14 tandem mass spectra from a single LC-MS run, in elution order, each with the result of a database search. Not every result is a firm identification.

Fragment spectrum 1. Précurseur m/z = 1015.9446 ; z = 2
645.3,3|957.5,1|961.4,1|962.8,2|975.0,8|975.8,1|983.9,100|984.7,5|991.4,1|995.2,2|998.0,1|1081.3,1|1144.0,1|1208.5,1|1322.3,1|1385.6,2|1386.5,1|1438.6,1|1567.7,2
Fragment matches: 645.3 b4
Interpretation: (tmt)-ASQEGM(ox)TAWTEEEC(cam)R picked at isotope +1 (55%); anything else (45%)

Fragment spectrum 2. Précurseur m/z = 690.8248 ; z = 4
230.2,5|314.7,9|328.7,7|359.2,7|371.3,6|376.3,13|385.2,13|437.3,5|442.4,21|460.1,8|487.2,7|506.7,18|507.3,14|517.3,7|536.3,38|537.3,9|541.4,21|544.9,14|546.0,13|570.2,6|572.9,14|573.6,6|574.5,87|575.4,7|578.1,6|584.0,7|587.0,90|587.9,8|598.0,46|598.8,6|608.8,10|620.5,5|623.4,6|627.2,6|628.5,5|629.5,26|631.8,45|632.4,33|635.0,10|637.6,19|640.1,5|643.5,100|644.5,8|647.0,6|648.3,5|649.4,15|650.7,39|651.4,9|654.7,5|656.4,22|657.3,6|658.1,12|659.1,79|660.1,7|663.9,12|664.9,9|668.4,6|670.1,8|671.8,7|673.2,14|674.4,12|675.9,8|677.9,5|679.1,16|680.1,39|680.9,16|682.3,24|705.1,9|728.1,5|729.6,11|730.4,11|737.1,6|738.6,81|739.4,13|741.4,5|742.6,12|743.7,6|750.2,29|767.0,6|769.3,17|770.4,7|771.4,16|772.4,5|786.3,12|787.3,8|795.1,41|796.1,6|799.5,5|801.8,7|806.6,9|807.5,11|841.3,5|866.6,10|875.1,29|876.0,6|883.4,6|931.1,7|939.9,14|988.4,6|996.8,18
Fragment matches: 359.2 b1; 376.3 y1; 385.2 b4^2; 442.4 b5^2; 506.7 b6^2; 536.3 y2; 537.3 y2 iso1; 574.5 y8^2; 587.0 b7^2; 631.8 y9^2; 643.5 b8^2; 649.4 y3; 656.4 b3; 657.3 b3 iso1; 738.6 y11^2; 750.2 b10^2; 769.3 b4; 770.4 b4 iso1; 786.3 y4; 795.1 y12^2; 807.5 b11^2; 875.1 y13^2; 883.4 b5; 996.8 y15^2
Interpretation: (tmt)-EC(cam)HINEC(cam)LVNN(deam)GGC(cam)SHIC(cam)K(tmt) (90%); (tmt)-EC(cam)HINEC(cam)LVN(deam)NGGC(cam)SHIC(cam)K(tmt) (10%)
Formula: C106[13C]8H184N32[15N]2O37S4
Calculated monoisotopic mass: 2759.2654 Da
Error: +1.7 ppm
Backbone bonds with an ion: 13 of 18
Species: Homo sapiens
Order not shown by the fragments: C2-H3, V9-N10, G12-S15

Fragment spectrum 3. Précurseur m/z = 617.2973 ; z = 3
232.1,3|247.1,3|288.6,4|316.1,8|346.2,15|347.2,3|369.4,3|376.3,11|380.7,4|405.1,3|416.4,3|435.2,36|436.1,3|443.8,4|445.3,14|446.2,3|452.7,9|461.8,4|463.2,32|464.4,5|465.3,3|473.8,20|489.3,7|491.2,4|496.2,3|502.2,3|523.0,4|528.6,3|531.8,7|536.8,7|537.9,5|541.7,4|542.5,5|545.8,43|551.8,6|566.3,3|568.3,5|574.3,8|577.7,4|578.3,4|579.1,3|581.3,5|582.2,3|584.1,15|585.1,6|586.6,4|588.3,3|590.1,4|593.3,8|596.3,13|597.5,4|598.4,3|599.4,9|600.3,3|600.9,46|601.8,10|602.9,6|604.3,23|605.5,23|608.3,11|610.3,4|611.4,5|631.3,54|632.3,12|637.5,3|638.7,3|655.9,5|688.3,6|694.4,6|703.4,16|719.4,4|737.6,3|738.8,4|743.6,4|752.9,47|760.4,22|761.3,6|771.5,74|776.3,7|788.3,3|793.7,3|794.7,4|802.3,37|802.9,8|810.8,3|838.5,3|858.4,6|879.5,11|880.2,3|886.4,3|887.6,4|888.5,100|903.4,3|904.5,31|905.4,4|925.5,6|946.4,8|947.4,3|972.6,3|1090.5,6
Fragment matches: 232.1 y2; 316.1 y6^2; 346.2 y3; 380.7 y7^2; 445.3 y4; 446.2 y4 iso1; 452.7 b6^2; 463.2 a2; 473.8 y8^2; 491.2 b2; 545.8 b7^2; 574.3 y5; 604.3 b3; 631.3 y6; 632.3 y6 iso1; 703.4 b10^2; 719.4 b4; 752.9 b11^2; 760.4 y7; 761.3 y7 iso1; 776.3 b5; 886.4 b6-H2O; 904.5 b6; 905.4 b6 iso1; 946.4 y8; 947.4 y8 iso1; 1090.5 b7
Interpretation: (tmt)-M(ox)NIN(deam)GQWEGEVNGR (90%)
Formula: C74[13C]4H121N22[15N]O27S
Calculated monoisotopic mass: 1848.8628 Da
Error: +4.0 ppm
Backbone bonds with an ion: 11 of 13
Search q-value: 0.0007
Species: Homo sapiens
Order not shown by the fragments: M1-N2, G13-R14

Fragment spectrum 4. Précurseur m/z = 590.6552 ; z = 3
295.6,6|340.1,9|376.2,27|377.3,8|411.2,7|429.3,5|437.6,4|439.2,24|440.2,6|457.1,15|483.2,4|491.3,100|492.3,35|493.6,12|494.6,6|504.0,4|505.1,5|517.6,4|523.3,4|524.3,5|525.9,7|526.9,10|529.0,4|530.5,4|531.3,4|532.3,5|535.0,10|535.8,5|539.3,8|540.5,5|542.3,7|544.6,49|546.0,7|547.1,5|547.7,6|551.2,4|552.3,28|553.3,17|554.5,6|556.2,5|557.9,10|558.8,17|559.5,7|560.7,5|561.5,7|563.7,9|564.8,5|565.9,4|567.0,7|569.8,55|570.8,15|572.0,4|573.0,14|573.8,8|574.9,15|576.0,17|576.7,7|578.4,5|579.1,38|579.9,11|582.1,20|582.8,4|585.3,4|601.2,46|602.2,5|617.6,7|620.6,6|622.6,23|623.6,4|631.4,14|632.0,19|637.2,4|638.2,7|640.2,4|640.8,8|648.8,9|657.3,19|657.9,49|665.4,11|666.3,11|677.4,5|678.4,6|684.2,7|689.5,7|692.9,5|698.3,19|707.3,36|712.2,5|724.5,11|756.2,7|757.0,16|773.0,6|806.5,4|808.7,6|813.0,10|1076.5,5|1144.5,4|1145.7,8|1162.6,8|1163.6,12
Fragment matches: 340.1 b3-H2O; 376.2 y1; 377.3 y1 iso1; 439.2 b4-H2O; 440.2 b4-H2O iso1; 457.1 b4; 491.3 y2; 492.3 y2 iso1; 544.6 y8^2; 552.3 b5-H2O; 601.2 y9^2; 631.4 b12-H2O^2; 657.3 y10^2; 665.4 b6-H2O; 677.4 y4; 707.3 y11^2; 1162.6 b11-H2O
Interpretation: EEVVLLTHGDSVDK(tmt) (99%)
Formula: C74[13C]4H129N18[15N]O27
Calculated monoisotopic mass: 1768.9410 Da
Error: +1.6 ppm
Backbone bonds with an ion: 7 of 13
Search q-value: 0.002
Species: Homo sapiens
Order not shown by the fragments: E1-V3, T7-D10, S11-V12

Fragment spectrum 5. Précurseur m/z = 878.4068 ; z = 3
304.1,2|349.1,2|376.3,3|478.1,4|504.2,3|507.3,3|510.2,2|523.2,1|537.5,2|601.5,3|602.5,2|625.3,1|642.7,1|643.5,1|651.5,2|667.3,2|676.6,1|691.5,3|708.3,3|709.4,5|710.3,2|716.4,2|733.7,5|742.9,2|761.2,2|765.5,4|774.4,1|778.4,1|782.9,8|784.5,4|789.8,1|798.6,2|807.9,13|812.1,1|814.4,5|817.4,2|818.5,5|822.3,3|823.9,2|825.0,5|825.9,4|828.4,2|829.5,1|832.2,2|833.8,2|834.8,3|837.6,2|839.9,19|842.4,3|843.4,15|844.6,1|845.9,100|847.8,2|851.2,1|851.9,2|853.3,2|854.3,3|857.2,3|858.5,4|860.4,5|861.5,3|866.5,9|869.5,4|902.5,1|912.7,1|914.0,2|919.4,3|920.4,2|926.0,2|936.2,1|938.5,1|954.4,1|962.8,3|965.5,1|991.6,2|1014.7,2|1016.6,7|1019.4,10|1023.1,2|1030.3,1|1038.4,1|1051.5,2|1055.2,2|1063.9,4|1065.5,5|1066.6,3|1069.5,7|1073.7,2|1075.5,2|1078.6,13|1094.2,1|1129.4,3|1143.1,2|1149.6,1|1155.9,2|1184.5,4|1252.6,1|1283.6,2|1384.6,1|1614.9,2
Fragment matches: 376.3 y1; 507.3 y2; 709.4 y4; 710.3 y4 iso1; 733.7 b11-H3PO4^2; 782.9 b11^2; 822.3 y5; 845.9 parent-H3PO4^3; 854.3 b5; 1063.9 b16^2; 1069.5 y7; 1129.4 b17^2; 1184.5 y8; 1252.6 b9-H3PO4
Interpretation: (tmt)-RVS(ph)SDEEHTVDSC(cam)ISDMK(tmt) (60%); (tmt)-RVSS(ph)DEEHTVDSC(cam)ISDMK(tmt) (35%)
Species: Homo sapiens

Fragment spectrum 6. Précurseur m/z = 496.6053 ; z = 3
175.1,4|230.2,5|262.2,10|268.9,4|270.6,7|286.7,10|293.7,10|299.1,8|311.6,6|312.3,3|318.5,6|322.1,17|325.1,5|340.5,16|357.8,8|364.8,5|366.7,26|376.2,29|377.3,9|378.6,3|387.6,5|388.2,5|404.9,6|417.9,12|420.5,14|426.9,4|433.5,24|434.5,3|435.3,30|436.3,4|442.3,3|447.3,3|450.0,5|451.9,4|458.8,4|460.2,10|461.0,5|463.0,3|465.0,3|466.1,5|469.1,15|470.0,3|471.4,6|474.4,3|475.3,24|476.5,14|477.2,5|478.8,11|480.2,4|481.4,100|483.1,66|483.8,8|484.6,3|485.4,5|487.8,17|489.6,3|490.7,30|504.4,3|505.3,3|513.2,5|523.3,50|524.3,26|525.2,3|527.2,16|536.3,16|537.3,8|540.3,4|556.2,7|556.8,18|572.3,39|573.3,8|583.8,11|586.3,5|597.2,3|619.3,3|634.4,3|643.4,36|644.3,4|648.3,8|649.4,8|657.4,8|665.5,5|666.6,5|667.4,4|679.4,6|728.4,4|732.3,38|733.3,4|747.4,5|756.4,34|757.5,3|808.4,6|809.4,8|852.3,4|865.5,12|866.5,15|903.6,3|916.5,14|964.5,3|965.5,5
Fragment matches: 175.1 y1; 286.7 y4^2; 293.7 b3^2; 322.1 y2; 366.7 y5^2; 435.3 y3; 436.3 y3 iso1; 490.7 parent-H2O^3; 527.2 b7^2; 572.3 y4; 583.8 b8^2; 586.3 b3; 643.4 b4; 644.3 b4 iso1; 657.4 b9^2; 732.3 y5; 733.3 y5 iso1; 756.4 b5; 757.5 b5 iso1; 916.5 b6
Interpretation: (tmt)-LQS(fo)GIC(cam)HLFR (90%)
Formula: C63[13C]4H107N18[15N]O17S
Calculated monoisotopic mass: 1486.7918 Da
Error: +1.6 ppm
Backbone bonds with an ion: 7 of 9
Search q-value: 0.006
Species: Homo sapiens
Order not shown by the fragments: L1-S3

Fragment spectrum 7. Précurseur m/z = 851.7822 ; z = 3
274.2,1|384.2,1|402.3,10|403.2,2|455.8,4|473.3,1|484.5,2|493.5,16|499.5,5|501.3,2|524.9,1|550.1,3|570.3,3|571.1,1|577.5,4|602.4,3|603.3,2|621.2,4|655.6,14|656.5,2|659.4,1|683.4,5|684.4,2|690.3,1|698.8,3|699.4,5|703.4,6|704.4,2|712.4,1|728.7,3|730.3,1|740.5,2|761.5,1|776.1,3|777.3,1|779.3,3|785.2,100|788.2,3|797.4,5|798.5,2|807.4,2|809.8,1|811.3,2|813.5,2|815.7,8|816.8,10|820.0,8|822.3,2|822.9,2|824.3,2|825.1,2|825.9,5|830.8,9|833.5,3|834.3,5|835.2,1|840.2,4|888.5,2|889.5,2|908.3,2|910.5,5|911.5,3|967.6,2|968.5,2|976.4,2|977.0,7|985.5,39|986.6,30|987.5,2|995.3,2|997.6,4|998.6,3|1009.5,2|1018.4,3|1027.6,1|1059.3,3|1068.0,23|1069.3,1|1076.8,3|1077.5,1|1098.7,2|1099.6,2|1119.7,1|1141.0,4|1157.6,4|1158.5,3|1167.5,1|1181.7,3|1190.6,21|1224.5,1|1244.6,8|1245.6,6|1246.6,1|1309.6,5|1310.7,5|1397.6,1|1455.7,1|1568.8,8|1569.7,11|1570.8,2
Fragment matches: 402.3 y3 or b2; 493.5 y9^2; 570.3 b4; 571.1 b4 iso1; 602.4 y5; 603.3 y5 iso1; 655.6 y12^2; 683.4 b5; 684.4 b5 iso1; 698.8 y13^2; 703.4 y6; 704.4 y6 iso1; 785.2 b14^2; 797.4 b7; 798.5 b7 iso1; 833.5 b15^2; 888.5 y8; 910.5 b8; 911.5 b8 iso1; 985.5 y9; 986.6 y9 iso1; 997.6 b9; 998.6 b9 iso1; 1098.7 y10; 1099.6 y10 iso1; 1157.6 b10; 1158.5 b10 iso1; 1190.6 b22^2; 1244.6 b11; 1245.6 b11 iso1; 1309.6 y12; 1310.7 y12 iso1; 1455.7 b13; 1568.8 b14
Interpretation: (tmt)-N(deam)GPALGGLSC(cam)SPNLPGQTTVQVR (95%)
Formula: C105[13C]4H182N31[15N]O36S
Calculated monoisotopic mass: 2552.3220 Da
Error: +1.1 ppm
Backbone bonds with an ion: 13 of 22
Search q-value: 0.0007
Species: Homo sapiens
Order not shown by the fragments: N1-A4, P12-N13, G16-Q17, T19-V22

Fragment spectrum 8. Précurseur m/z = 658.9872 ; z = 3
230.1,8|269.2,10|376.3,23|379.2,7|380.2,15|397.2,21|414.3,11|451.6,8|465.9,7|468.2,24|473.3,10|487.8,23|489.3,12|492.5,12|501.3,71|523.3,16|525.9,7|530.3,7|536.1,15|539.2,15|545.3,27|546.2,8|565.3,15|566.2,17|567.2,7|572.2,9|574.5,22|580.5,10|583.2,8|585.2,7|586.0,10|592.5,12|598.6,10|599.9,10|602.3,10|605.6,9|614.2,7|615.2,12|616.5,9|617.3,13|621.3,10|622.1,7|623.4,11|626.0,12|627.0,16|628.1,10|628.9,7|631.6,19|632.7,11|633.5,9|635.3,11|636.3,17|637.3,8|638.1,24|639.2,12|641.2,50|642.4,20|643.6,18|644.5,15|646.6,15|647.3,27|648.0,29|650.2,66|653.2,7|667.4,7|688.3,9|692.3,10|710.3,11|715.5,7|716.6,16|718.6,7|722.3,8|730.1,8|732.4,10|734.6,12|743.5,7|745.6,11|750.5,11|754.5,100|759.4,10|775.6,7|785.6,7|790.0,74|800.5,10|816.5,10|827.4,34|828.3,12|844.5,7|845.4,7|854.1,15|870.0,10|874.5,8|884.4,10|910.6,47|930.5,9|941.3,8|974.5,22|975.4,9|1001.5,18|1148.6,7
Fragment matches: 269.2 y2; 379.2 y3-H2O; 380.2 y3-NH3 or b5^2; 397.2 y3; 414.3 y7^2; 468.2 y4; 487.8 y8^2; 501.3 b8^2; 523.3 y9^2; 530.3 b2; 539.2 y5; 580.5 y10^2; 617.3 b3; 667.4 y6; 688.3 b4; 754.5 b12^2; 759.4 b5; 790.0 b13^2; 816.5 y15^2 or b6; 827.4 y7; 828.3 y7 iso1; 854.1 b14^2; 910.6 b15^2; 930.5 b7; 974.5 y8; 975.4 y8 iso1; 1001.5 b8; 1148.6 b9
Interpretation: (tmt)-NWSAAGNAFC(cam)QAAQLH (99%)
Formula: C83[13C]4H128N25[15N]O25S
Calculated monoisotopic mass: 1973.9369 Da
Error: +1.4 ppm
Backbone bonds with an ion: 14 of 15
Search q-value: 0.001
Species: Homo sapiens
Order not shown by the fragments: N1-W2

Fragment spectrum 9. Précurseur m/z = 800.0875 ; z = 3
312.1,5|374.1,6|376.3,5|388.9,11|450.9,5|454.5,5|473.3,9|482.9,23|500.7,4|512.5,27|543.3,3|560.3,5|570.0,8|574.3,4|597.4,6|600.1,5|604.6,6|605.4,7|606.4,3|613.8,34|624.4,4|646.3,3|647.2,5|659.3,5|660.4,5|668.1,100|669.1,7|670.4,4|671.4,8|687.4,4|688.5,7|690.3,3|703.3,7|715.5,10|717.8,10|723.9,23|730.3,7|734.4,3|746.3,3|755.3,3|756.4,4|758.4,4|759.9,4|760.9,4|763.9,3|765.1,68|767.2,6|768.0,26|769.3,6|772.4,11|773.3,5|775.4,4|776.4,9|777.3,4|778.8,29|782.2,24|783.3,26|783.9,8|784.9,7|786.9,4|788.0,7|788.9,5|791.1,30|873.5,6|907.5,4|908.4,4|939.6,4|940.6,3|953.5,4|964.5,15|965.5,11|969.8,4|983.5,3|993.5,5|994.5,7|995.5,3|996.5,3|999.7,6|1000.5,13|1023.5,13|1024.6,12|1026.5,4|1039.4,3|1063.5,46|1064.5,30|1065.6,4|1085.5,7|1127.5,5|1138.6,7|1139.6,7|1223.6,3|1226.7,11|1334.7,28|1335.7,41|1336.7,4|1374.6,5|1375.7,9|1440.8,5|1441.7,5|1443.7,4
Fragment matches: 482.9 b7^2; 512.5 y9^2; 560.3 b3; 597.4 y5; 613.8 y17^3; 668.1 y12^2; 717.8 y13^2; 776.4 b5-H2O; 777.3 b5-H2O iso1; 907.5 b6; 908.4 y8-H2O; 964.5 b7; 965.5 b7 iso1; 1023.5 y9; 1063.5 b8; 1064.5 b8 iso1; 1138.6 y10; 1334.7 y12; 1374.6 b11
Interpretation: (tmt)-AC(cam)VSM(ox)LGVPVDPDTLHATLR picked at isotope +1 (99%)
Formula: C100[13C]4H174N27[15N]O32S2
Calculated monoisotopic mass: 2396.2395 Da
Backbone bonds with an ion: 7 of 19
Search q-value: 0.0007
Species: Homo sapiens
Order not shown by the fragments: A1-V3, S4-L6, P9-V10, P12-L15, H16-R20

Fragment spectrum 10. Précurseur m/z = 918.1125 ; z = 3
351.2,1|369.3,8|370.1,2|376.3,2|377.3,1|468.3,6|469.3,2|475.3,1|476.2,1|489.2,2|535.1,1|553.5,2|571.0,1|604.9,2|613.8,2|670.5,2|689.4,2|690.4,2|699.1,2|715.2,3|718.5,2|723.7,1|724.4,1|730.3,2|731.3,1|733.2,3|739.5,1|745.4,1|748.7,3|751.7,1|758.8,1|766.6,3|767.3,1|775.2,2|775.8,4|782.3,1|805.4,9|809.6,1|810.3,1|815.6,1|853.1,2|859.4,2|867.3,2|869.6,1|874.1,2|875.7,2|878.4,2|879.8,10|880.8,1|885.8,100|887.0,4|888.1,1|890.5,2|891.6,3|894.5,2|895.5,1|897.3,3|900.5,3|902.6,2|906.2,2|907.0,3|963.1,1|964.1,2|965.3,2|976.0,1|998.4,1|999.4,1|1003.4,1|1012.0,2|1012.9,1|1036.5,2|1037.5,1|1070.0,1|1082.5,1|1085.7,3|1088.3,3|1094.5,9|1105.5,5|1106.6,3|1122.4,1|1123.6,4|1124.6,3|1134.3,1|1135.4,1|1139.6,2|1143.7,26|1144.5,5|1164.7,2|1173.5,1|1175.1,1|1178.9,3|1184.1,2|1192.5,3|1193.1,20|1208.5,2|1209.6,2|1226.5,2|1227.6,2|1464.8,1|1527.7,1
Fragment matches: no ion series assigned
Interpretation: not identified

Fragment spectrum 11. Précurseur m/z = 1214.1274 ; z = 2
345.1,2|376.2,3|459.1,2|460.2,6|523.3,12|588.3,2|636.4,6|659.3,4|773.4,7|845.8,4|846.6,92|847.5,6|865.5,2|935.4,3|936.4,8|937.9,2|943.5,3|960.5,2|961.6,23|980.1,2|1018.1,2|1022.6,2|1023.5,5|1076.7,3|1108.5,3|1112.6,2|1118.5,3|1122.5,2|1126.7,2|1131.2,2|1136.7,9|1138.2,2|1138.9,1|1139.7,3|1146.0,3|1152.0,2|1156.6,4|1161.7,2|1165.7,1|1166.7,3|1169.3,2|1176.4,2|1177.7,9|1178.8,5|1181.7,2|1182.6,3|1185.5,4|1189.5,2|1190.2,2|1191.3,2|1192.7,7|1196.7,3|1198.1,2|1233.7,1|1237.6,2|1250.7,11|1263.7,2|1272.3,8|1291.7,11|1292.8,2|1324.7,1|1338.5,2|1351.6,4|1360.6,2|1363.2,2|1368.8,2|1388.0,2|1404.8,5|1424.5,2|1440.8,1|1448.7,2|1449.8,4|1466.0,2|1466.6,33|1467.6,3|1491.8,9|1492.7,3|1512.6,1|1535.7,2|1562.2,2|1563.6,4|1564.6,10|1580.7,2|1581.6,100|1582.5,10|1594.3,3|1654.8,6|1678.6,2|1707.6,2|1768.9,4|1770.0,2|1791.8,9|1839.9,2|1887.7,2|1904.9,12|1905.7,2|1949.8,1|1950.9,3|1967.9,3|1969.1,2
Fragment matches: 376.2 y1; 460.2 b2; 523.3 y2; 588.3 b3; 636.4 y3; 659.3 b4; 773.4 b5; 846.6 y5; 847.5 y5 iso1; 936.4 b6; 943.5 y6-H2O; 961.6 y6; 1023.5 b7; 1076.7 y7; 1108.5 a8; 1118.5 b8-H2O; 1136.7 b8; 1177.7 y8; 1178.8 y8 iso1; 1250.7 b9; 1291.7 y9; 1292.8 y9 iso1; 1351.6 b10; 1404.8 y10; 1448.7 b11-H2O; 1449.8 b11-NH3; 1466.6 b11; 1467.6 b11 iso1; 1491.8 y11; 1492.7 y11 iso1; 1563.6 b12-H2O; 1564.6 b12-NH3; 1581.6 b12; 1582.5 b12 iso1; 1654.8 y12; 1768.9 y13; 1770.0 y13 iso1; 1791.8 b14; 1839.9 y14; 1904.9 b15; 1905.7 b15 iso1; 1950.9 y15-NH3; 1967.9 y15; 1969.1 y15 iso1
Interpretation: (tmt)-N(deam)DQANYSLNTDDPLIFK(tmt) (95%)
Formula: C102[13C]8H169N23[15N]2O36
Calculated monoisotopic mass: 2426.2371 Da
Error: +1.3 ppm
Backbone bonds with an ion: 14 of 16
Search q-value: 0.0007
Species: Homo sapiens
Order not shown by the fragments: N1-D2, P13-L14

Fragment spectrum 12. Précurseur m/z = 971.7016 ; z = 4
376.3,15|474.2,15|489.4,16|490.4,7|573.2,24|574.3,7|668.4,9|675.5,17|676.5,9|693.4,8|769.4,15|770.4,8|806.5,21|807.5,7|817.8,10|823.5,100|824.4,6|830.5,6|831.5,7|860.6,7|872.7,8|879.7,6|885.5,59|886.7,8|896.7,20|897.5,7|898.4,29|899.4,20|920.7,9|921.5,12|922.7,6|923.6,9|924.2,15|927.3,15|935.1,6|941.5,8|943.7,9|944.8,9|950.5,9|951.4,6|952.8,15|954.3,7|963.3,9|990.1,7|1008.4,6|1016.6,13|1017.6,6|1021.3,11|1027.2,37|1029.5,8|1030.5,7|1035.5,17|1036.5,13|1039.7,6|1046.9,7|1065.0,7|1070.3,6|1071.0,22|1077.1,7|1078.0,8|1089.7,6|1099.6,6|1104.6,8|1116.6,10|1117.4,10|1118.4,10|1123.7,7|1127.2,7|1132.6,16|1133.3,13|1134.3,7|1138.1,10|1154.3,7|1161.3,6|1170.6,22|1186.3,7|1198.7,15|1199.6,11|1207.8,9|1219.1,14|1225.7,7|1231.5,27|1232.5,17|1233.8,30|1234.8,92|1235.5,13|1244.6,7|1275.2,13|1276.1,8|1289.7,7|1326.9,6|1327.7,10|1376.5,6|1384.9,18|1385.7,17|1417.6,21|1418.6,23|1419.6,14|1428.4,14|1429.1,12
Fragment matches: 376.3 y1; 474.2 b2; 489.4 y2; 490.4 y2 iso1; 573.2 b3; 574.3 b3 iso1; 668.4 y8^2; 675.5 y3; 676.5 y3 iso1; 769.4 b5; 770.4 b5 iso1; 806.5 y4; 807.5 y4 iso1; 823.5 y17^3; 885.5 y19^3; 898.4 b6; 899.4 b6 iso1; 921.5 y5; 922.7 y5 iso1; 935.1 b15^2; 1016.6 b16^2; 1027.2 b24^3; 1029.5 b7; 1035.5 y6; 1036.5 y6 iso1; 1077.1 y14^2; 1116.6 b8; 1198.7 y7; 1199.6 y7 iso1; 1231.5 b9; 1232.5 b9 iso1; 1275.2 b20^2; 1384.9 y20^2; 1417.6 b11; 1418.6 b11 iso1; 1428.4 y21^2
Interpretation: (tmt)-EDVPVEMSN(deam)GEPGC(cam)HYFEQLHYNDMWLK(tmt) (90%)
Formula: C167[13C]8H253N39[15N]2O53S3
Calculated monoisotopic mass: 3882.7734 Da
Error: +1.0 ppm
Backbone bonds with an ion: 19 of 27
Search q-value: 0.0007
Species: Homo sapiens
Order not shown by the fragments: E1-D2, P4-V5, G10-E11, P12-C14, F17-L20

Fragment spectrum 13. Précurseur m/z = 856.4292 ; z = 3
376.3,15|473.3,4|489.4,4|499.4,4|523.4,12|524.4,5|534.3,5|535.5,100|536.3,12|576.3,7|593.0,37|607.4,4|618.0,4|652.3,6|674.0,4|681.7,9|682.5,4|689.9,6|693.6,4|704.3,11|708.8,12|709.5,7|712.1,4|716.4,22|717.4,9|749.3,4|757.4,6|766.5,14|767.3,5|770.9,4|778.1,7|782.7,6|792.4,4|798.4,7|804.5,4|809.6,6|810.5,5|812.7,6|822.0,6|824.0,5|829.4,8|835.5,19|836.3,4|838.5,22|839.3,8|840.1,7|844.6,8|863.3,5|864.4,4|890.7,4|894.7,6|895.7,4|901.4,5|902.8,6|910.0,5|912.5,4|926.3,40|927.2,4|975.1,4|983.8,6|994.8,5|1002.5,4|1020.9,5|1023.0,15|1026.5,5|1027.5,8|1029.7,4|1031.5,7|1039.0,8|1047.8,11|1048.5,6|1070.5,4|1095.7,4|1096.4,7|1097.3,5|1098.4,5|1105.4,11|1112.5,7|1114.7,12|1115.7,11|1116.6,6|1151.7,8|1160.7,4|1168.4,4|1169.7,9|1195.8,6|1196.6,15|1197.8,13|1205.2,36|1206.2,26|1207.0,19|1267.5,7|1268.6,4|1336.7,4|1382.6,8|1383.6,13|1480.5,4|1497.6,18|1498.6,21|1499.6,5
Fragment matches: 376.3 y1; 473.3 b2; 523.4 y2; 524.4 y2 iso1; 535.5 y6^2; 593.0 y7^2; 652.3 y3; 716.4 b4; 717.4 b4 iso1; 766.5 y4; 767.3 y4 iso1; 863.3 b5; 926.3 y13^2; 1026.5 b6; 1047.8 y15^2; 1168.4 b8; 1382.6 b10; 1497.6 b11; 1498.6 b11 iso1
Interpretation: (tmt)-NEQDFYAAVDDFRNEFK(tmt) picked at isotope +1 (70%); (tmt)-NEQ(deam)DFYAAVDDFRNEFK(tmt) (15%); (tmt)-NEQDFYAAVDDFRN(deam)EFK(tmt) (10%); (tmt)-N(deam)EQDFYAAVDDFRNEFK(tmt) (5%)
Species: Homo sapiens

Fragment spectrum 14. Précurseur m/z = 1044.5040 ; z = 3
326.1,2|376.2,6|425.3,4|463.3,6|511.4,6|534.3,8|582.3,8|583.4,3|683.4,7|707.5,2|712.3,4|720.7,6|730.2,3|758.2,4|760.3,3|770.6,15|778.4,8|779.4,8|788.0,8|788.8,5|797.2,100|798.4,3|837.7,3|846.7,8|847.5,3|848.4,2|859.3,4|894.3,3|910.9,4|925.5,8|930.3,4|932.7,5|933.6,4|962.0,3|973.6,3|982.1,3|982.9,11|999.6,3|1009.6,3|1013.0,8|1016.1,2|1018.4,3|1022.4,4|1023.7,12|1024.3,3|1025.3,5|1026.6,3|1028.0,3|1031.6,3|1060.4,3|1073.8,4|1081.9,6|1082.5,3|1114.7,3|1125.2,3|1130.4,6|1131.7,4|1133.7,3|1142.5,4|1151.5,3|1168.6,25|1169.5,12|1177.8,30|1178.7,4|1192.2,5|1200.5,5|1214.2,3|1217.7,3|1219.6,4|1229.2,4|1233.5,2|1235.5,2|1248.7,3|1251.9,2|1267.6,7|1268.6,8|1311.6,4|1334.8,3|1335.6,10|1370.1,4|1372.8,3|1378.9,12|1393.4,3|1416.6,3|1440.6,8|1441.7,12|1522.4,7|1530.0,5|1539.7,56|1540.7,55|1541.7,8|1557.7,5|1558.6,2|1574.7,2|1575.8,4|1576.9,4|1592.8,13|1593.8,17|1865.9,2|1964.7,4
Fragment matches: 376.2 y1; 463.3 y2; 511.4 b3; 534.3 y3; 582.3 b4; 583.4 b4 iso1; 683.4 b5; 760.3 y5-H2O; 770.6 b13^2; 778.4 y5; 788.0 y12-H2O^2; 797.2 y12^2; 846.7 y13^2; 910.9 y14^2; 925.5 y6; 982.9 b17^2; 1151.5 y8-NH3; 1168.6 y8; 1169.5 y8 iso1; 1177.8 b20^2; 1267.6 y9; 1311.6 b11; 1378.9 b24^2; 1440.6 b12; 1539.7 b13; 1540.7 b13 iso1; 1574.7 y12-H2O; 1575.8 y12-NH3; 1576.9 y12-NH3 iso1; 1592.8 y12
Interpretation: (tmt)-APLATGED(-h2o)DDDEVPDLVENFDEASK(tmt) (20%); (tmt)-APLATGEDD(-h2o)DDEVPDLVENFDEASK(tmt) (20%); (tmt)-APLATGEDDDD(-h2o)EVPDLVENFDEASK(tmt) (20%); (tmt)-APLATGEDDD(-h2o)DEVPDLVENFDEASK(tmt) (15%); anything else (25%)

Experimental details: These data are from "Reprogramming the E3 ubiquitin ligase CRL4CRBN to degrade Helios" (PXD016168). Sampled organism(s): Homo sapiens. Experimental condition: run type: fraction series; strain: Jurkat; material: cells; health: T-cell acute lymphoblastic leukemia cell line; time: 4 hours; tmt channels: vehicle (DMSO) x3, ALV1 1 µM, ALV2 1 µM; fraction: 2. The digesting enzyme was trypsin. Note that the data were acquired on Orbitrap Fusion Lumos with CID fragmentation. Fragments were measured at unit resolution, so match them within 0.5 m/z.